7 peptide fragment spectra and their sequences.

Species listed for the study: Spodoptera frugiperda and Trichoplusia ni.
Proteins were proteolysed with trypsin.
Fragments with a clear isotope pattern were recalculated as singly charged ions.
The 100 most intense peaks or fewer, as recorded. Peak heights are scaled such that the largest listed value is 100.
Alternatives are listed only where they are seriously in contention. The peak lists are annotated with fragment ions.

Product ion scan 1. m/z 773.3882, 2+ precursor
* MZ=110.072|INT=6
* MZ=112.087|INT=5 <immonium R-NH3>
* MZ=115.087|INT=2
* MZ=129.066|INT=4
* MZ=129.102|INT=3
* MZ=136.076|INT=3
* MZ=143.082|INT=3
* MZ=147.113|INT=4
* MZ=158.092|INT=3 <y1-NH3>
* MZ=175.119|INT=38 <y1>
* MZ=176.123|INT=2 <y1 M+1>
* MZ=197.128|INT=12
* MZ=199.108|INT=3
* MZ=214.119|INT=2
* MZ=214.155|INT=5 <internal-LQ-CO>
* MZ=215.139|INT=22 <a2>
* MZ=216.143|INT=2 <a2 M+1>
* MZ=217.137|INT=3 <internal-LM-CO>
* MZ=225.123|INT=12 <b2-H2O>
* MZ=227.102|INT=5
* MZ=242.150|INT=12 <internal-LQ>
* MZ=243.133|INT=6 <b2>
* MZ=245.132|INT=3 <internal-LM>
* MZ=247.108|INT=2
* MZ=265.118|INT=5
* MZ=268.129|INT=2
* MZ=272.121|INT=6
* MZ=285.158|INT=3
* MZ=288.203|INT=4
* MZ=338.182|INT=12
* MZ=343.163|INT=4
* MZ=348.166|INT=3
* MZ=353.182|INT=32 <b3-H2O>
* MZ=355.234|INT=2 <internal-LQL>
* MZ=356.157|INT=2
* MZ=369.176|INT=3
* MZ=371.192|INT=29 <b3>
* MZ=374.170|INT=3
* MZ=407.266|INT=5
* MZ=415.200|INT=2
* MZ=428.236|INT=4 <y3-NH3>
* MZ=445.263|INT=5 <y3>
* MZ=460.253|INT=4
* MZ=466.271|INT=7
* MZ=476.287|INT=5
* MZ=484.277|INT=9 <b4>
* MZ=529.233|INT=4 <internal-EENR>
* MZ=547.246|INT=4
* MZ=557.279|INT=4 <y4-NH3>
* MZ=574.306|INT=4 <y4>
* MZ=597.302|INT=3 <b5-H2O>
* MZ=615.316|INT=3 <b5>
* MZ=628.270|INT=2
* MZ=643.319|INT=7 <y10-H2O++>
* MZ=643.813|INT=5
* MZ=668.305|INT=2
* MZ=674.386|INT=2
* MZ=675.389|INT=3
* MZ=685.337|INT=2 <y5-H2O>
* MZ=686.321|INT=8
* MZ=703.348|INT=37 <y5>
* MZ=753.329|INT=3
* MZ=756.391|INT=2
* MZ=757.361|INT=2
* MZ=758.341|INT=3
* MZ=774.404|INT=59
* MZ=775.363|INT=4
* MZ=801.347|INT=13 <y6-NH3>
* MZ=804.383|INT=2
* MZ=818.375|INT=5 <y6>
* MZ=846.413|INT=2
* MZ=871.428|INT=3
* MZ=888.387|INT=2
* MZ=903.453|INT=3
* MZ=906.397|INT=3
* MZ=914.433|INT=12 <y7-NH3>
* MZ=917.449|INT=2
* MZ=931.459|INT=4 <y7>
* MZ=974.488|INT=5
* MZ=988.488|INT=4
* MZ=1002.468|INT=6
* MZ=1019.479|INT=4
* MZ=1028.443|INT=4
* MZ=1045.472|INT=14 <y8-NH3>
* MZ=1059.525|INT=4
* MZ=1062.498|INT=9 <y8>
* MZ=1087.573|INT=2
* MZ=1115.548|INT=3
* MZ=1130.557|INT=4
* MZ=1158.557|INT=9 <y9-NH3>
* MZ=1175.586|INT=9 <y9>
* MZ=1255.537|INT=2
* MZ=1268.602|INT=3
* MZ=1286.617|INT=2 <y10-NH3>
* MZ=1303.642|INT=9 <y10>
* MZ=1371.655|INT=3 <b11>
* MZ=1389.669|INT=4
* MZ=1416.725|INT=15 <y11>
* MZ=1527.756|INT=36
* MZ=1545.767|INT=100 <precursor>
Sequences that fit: {"ELQLMIDEENRR": 0.99}
Elemental formula: C63H108N20O23S
Precursor mass error: +0.1 ppm
Cleavages seen: 10 of 11

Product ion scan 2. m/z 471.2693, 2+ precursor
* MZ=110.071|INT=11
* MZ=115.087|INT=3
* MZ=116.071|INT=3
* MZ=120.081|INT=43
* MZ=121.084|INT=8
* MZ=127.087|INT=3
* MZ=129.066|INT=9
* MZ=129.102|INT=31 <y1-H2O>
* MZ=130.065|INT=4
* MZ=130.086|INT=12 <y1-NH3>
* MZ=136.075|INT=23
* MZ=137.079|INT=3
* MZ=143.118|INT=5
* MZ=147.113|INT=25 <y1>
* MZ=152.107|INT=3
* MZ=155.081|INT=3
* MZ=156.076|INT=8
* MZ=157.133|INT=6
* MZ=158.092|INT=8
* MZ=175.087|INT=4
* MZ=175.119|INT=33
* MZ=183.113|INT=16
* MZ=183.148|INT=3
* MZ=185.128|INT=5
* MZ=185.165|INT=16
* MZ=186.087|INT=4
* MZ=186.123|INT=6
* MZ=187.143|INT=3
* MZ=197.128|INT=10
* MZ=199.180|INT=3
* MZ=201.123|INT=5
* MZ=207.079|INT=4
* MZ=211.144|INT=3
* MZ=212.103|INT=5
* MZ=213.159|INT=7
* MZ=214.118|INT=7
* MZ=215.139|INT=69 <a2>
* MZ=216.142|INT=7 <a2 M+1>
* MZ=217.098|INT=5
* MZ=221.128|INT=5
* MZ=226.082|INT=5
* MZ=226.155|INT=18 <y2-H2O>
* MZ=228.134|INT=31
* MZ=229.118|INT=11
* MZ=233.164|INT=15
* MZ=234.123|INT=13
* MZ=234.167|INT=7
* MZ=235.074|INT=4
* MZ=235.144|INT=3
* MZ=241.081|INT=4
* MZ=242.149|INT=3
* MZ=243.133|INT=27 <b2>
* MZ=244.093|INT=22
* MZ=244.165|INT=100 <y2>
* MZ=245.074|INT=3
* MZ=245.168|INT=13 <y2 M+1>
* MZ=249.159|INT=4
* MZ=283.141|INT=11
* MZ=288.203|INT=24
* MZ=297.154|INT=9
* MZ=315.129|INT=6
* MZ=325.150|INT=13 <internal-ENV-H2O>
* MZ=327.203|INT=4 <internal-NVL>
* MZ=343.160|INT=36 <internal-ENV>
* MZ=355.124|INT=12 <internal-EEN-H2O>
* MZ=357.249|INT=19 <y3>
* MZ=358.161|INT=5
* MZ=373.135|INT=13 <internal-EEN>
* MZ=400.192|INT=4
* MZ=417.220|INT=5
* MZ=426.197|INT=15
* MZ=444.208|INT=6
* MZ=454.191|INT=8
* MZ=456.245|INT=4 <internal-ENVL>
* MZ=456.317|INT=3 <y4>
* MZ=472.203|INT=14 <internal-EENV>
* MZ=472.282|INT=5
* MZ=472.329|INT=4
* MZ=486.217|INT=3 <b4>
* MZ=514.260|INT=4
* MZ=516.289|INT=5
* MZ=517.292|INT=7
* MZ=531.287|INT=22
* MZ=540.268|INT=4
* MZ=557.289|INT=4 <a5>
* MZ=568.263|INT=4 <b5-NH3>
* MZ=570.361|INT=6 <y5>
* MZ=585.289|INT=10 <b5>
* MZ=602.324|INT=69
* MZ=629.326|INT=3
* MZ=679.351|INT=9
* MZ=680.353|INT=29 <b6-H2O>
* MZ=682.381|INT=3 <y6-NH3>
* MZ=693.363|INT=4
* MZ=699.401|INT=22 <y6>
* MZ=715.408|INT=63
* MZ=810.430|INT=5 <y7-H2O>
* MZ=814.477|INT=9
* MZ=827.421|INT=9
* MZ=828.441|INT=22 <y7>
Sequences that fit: {"LEENVLPK": 0.99}
Elemental formula: C42H72N10O14
Precursor mass error: +1.2 ppm
Cleavages seen: 7 of 7

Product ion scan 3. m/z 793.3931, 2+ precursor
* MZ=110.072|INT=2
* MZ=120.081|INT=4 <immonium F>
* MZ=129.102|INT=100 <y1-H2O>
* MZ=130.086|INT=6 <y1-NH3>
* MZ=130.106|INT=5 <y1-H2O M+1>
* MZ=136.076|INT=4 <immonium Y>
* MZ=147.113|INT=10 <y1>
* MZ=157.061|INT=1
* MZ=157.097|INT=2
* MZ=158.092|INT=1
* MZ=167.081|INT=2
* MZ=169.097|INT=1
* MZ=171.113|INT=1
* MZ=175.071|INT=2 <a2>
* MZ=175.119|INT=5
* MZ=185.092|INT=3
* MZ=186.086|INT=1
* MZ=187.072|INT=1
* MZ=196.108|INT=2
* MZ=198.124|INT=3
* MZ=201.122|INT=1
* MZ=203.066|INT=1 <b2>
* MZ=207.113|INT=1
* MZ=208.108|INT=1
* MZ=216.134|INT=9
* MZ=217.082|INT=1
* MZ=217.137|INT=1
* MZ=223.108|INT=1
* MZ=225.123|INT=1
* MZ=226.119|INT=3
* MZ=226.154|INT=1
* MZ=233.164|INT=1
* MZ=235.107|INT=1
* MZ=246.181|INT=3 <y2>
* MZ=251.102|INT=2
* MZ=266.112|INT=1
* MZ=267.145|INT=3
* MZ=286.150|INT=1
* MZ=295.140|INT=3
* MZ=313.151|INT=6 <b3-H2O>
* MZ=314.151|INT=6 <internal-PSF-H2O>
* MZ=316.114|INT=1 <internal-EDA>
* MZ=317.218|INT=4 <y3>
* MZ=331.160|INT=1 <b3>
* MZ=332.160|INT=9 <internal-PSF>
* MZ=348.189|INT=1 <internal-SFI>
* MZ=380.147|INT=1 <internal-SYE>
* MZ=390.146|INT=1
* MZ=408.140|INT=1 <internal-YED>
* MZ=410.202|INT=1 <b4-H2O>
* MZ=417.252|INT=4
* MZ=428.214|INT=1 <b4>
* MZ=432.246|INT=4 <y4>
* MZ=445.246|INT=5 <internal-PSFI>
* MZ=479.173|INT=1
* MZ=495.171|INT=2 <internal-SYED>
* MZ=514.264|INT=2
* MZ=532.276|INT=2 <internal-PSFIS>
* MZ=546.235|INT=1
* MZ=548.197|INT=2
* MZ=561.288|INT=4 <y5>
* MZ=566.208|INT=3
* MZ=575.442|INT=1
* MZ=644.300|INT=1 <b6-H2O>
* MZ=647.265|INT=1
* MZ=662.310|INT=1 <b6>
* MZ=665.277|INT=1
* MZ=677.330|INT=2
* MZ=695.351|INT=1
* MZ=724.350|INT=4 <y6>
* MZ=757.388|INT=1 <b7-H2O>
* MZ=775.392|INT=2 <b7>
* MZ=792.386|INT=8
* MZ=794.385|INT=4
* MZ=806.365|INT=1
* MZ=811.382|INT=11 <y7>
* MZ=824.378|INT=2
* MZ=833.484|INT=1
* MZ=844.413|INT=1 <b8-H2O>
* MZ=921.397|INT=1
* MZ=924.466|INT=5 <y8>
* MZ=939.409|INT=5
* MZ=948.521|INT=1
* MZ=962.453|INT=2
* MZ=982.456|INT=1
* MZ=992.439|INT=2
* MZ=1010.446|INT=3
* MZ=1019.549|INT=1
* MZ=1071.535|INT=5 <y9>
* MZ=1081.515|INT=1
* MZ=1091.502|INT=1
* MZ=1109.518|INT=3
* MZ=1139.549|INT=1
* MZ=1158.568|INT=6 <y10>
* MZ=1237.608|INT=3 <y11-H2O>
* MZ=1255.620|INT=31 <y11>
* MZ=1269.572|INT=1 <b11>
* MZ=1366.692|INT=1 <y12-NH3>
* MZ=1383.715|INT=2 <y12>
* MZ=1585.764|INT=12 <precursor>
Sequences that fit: {"DSKPSFISYEDAVK": 0.99}
Elemental formula: C71H108N16O25
Precursor mass error: +2.8 ppm
Cleavages seen: 12 of 13

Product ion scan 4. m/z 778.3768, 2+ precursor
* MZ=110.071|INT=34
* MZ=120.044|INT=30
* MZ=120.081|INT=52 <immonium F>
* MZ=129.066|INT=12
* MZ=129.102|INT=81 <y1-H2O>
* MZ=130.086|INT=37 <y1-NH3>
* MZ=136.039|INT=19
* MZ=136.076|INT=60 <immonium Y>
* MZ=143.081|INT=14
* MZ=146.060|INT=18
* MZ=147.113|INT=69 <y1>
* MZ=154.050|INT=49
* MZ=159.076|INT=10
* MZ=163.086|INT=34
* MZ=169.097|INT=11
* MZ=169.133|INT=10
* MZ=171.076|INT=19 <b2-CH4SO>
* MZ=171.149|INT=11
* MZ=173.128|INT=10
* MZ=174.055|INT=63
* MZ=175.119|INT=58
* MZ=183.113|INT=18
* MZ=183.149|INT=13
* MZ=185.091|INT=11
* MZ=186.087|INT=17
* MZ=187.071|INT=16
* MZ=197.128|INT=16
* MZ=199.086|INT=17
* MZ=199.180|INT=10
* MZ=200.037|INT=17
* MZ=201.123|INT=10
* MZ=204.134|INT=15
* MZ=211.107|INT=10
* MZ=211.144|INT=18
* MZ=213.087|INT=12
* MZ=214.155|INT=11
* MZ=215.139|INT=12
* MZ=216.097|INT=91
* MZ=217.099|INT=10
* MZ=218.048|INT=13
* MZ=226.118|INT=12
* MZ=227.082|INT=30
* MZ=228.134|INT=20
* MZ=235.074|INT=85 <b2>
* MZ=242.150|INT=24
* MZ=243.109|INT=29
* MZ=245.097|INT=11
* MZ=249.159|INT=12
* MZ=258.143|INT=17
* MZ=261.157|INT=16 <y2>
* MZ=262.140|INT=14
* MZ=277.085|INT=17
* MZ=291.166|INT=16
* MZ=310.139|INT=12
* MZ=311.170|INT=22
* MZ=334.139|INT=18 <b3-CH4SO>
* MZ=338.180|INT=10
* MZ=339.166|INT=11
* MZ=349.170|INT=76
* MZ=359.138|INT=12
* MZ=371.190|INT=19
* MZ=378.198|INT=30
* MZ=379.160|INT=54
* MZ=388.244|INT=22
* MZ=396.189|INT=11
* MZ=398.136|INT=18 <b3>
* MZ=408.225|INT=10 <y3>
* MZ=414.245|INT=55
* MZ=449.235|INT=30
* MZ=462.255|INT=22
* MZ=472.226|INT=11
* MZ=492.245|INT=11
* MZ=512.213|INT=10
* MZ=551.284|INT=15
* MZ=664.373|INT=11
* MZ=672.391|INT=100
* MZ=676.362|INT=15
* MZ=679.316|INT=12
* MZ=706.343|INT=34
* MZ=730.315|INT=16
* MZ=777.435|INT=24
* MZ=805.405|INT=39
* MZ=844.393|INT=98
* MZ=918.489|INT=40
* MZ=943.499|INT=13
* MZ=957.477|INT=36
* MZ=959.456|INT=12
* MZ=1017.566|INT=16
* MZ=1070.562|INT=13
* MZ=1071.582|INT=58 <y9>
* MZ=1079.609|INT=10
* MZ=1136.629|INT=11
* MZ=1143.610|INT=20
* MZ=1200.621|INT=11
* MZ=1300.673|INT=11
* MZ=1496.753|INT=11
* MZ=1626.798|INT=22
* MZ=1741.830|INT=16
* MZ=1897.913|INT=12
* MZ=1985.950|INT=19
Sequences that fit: {"SM(ox)YSPPDLQLFNK": 0.99}
Elemental formula: C70H106N16O22S
Precursor mass error: +0.1 ppm
Cleavages seen: 6 of 12

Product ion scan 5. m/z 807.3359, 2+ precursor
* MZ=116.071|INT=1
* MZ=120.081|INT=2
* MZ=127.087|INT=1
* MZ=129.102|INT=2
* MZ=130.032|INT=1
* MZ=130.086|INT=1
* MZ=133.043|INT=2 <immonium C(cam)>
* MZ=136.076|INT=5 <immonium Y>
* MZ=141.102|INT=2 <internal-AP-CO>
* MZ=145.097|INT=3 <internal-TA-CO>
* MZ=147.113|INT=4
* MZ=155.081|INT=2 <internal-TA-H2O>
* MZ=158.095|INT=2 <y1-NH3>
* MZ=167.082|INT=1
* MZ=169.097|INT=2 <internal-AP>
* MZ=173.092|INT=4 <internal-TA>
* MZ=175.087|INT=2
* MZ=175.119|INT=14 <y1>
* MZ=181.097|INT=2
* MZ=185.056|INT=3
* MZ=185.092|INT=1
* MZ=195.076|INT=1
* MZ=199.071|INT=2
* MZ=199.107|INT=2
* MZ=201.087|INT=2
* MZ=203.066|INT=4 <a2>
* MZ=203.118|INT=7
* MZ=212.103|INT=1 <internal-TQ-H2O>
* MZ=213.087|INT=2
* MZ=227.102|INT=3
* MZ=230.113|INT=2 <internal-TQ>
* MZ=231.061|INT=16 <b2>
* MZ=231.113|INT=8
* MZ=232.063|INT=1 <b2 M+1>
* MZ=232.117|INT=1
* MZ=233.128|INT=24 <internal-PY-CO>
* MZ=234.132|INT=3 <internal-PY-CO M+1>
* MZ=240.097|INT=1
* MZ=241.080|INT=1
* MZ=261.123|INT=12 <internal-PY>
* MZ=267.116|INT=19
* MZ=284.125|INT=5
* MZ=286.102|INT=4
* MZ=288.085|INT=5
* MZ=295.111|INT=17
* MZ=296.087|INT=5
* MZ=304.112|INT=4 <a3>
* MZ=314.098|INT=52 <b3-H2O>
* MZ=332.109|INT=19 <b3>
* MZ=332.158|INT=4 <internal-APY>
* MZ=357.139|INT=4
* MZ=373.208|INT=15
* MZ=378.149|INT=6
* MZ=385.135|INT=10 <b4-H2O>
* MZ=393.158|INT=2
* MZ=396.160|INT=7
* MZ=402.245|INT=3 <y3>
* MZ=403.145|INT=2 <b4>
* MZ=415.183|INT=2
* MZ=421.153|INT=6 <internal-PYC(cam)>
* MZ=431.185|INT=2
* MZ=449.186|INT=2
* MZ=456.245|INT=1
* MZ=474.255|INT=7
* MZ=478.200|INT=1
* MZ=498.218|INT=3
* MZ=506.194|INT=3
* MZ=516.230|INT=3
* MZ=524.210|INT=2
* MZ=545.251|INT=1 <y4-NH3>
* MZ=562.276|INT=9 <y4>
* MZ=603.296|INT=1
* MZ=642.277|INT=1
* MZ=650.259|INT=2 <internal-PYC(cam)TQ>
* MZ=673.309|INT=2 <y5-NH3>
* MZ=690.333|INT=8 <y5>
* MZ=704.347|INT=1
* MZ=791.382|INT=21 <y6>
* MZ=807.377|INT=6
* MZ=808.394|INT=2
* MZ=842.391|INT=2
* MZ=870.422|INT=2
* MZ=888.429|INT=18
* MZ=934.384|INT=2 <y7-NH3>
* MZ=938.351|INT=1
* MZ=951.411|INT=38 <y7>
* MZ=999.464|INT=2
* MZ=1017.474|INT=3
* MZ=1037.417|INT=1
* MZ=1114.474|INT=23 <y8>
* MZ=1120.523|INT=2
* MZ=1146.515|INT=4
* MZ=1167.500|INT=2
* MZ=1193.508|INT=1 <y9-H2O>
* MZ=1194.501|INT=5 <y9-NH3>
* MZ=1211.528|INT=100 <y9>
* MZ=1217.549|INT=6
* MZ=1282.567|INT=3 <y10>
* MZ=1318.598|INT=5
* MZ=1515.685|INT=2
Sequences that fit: {"DDTAPYC(cam)TQC(cam)QVR": 0.99}
Elemental formula: C64H100N20O25S2
Precursor mass error: -2.3 ppm
Cleavages seen: 10 of 12

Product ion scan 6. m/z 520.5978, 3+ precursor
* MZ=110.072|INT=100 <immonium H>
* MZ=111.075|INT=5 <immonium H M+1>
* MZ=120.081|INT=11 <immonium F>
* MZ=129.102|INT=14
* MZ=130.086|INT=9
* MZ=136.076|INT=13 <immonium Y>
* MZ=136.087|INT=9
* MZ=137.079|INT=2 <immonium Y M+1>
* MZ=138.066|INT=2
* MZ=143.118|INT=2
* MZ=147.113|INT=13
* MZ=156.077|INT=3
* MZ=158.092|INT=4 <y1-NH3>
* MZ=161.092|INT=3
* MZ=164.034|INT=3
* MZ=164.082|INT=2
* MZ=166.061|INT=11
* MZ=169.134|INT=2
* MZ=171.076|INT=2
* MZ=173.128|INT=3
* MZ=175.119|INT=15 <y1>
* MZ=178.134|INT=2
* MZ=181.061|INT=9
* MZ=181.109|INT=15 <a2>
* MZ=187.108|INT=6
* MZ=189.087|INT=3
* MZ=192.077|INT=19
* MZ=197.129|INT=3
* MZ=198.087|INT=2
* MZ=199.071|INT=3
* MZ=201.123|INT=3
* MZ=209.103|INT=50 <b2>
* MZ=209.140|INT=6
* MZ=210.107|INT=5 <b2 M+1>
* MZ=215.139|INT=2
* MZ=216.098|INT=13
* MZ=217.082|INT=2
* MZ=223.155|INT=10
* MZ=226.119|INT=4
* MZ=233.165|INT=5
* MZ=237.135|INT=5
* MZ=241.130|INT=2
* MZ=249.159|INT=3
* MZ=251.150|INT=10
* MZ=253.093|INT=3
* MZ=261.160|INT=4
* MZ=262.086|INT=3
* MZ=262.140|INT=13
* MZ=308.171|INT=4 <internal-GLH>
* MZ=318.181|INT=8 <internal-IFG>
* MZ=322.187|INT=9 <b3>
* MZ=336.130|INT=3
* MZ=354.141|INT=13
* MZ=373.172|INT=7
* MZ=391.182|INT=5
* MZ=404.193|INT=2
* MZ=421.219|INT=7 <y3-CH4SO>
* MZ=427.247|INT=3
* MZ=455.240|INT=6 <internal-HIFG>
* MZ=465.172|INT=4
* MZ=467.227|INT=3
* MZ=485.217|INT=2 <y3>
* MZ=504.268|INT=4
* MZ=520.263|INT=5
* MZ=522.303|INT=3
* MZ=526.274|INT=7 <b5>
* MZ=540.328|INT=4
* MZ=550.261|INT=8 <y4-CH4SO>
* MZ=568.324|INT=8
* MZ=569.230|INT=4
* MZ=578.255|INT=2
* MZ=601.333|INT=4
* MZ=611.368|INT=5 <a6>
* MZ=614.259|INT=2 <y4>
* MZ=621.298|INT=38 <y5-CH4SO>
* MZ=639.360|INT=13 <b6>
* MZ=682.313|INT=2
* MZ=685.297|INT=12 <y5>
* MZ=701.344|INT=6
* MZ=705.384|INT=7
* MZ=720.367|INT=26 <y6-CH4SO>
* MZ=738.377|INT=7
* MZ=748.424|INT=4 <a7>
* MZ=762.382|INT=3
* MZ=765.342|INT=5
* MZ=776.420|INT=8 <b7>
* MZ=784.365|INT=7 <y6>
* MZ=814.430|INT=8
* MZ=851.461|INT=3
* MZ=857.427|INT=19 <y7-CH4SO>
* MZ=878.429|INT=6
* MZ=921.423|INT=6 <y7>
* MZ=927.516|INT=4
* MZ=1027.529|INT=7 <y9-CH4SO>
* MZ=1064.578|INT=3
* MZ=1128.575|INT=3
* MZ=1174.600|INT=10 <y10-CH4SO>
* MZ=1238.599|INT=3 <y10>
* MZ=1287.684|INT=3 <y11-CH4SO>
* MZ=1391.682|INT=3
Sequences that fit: {"AHIFGLHVAEYM(ox)R": 0.99}
Elemental formula: C71H106N20O18S
Precursor mass error: +0.1 ppm
Cleavages seen: 9 of 12

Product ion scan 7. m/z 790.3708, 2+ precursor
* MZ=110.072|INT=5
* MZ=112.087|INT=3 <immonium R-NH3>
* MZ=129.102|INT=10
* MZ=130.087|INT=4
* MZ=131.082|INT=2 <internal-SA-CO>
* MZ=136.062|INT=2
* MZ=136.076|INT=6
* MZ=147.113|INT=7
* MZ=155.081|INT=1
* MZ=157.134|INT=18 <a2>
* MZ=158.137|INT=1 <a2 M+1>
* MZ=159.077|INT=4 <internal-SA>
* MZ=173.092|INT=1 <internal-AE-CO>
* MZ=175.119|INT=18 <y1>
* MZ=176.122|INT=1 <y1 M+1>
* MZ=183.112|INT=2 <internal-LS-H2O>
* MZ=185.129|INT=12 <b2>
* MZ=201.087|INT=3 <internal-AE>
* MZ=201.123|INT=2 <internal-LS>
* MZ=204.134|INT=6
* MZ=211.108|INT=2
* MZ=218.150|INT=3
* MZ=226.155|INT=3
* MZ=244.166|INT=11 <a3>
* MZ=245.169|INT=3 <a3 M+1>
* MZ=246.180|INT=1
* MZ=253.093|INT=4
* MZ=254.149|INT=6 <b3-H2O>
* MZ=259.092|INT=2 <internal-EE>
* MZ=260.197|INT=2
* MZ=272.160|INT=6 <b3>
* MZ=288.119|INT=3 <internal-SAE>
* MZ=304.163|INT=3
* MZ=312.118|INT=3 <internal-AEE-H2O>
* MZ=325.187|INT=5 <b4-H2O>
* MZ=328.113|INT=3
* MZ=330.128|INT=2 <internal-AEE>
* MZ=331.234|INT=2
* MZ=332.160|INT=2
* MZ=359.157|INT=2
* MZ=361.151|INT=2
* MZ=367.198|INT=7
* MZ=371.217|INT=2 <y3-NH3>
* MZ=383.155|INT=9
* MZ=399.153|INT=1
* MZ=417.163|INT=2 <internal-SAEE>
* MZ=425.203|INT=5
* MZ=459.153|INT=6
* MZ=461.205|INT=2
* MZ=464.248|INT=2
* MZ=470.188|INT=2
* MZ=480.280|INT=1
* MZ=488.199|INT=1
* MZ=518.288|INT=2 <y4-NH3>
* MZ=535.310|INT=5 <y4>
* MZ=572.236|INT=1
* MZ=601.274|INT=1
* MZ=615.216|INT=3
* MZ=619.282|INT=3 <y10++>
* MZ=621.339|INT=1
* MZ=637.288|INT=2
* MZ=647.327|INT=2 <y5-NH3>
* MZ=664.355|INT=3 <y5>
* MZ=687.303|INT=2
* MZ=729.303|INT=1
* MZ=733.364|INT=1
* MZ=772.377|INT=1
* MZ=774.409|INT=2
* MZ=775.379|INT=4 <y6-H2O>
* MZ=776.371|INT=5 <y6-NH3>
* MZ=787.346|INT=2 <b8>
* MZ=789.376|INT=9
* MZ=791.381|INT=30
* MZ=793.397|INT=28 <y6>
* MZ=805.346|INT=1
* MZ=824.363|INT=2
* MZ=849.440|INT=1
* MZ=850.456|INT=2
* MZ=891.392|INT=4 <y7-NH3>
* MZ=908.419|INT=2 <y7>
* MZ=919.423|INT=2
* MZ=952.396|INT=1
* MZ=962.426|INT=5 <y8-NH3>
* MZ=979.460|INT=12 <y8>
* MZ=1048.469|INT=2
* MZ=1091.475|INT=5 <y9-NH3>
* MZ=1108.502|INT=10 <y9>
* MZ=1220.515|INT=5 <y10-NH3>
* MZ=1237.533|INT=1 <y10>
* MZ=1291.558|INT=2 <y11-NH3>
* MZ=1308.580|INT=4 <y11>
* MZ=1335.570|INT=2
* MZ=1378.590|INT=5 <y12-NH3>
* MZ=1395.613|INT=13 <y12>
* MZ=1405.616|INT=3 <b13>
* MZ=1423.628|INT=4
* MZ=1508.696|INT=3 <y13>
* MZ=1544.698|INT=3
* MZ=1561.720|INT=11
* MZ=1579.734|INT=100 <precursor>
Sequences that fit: {"ALSAEEADEEFGRR": 0.99}
Elemental formula: C65H102N20O26
Precursor mass error: -0.2 ppm
Cleavages seen: 11 of 13